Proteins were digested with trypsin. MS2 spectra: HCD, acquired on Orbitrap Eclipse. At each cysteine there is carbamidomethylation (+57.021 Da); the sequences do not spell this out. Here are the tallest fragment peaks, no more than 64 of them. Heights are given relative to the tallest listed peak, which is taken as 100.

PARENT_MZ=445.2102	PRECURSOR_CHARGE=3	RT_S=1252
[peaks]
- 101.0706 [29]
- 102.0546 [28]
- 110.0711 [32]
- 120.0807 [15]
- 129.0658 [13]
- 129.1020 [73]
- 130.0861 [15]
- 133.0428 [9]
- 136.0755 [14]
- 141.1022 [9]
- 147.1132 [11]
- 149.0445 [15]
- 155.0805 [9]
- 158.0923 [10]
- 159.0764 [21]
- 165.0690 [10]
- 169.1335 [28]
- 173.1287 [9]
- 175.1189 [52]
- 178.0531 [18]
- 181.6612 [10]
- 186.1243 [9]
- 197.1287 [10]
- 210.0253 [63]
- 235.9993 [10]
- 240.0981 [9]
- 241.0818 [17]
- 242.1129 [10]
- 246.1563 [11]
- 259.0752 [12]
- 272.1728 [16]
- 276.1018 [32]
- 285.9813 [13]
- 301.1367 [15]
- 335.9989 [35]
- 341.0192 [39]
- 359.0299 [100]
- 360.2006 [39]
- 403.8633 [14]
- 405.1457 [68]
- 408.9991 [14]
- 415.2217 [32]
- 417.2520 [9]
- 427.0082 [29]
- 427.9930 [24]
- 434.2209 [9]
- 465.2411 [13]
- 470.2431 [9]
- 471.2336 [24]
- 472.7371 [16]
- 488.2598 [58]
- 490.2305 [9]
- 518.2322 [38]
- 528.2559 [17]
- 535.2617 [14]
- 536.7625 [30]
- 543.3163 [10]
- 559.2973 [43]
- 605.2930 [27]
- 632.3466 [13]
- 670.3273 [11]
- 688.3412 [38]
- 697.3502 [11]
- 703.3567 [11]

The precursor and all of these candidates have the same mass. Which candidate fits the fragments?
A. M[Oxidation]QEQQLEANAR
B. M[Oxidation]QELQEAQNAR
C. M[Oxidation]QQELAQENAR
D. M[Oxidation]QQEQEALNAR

Option B.

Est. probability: 0.99
Explained peaks:
immonium Q 101.0706
immonium E 102.0546
y1-NH3 158.0923
y1 175.1189
y2 246.1563
b2-NH3 259.0752
b2 276.1018
y3 360.2006
b3 405.1457
y8++ 465.2411
y4-NH3 471.2336
y4 488.2598
b4 518.2322
y5 559.2973
y6-H2O 670.3273
y6 688.3412